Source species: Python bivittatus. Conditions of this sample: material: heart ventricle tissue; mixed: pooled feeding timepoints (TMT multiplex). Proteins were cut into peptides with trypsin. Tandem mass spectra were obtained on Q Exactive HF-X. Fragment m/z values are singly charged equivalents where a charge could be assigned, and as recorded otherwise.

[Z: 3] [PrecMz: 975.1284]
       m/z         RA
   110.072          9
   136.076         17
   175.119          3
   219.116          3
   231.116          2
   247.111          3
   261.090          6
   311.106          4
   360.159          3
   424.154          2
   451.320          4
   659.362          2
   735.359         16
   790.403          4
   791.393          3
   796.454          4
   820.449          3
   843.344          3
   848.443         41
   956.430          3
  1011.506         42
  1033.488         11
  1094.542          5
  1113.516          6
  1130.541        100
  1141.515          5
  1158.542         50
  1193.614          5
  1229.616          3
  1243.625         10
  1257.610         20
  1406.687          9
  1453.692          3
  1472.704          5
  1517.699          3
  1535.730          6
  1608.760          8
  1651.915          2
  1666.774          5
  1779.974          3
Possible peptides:
1) (tmtpro)-DNSNLYM(ox)VMEYIPGGEMFSHLR	secure
Modified residues: a TMTpro tag on the N-terminus and oxidation on M7
Molecular formula: C122[13C]7H196N30[15N]2O39S3
Calculated mass: 2922.3675 Da
Precursor error: -1.4 ppm
Share of listed intensity explained: 93%
Bond coverage: 13 of 21
Organism: Python bivittatus
Neutral mass: 2922.363 Da
Residues the ladder does not order: D1-N4, G14-E16, F18-L21
Peak assignments:
  175.119 y1
  659.362 y5
  790.403 y6
  1033.488 y9
  1130.541 y10
  1243.625 y11
  1406.687 y12
  1535.730 y13
  1666.774 y14
  735.359 b4
  848.443 b5
  1011.506 b6
  1158.542 b7
  1257.610 b8
  1517.699 b10
  1113.516 y10-NH3
  1094.542 b7-CH4SO
  1141.515 b7-NH3
  1193.614 b8-CH4SO
  1453.692 b10-CH4SO
  820.449 a5
  1229.616 a8
  219.116 internal M(ox)V-CO
  231.116 internal VM
  247.111 internal M(ox)V
  261.090 internal ME
  311.106 internal YM(ox)
  360.159 internal VME
  424.154 internal MEY
  110.072 H immonium
  136.076 Y immonium
  791.393 y6 isotope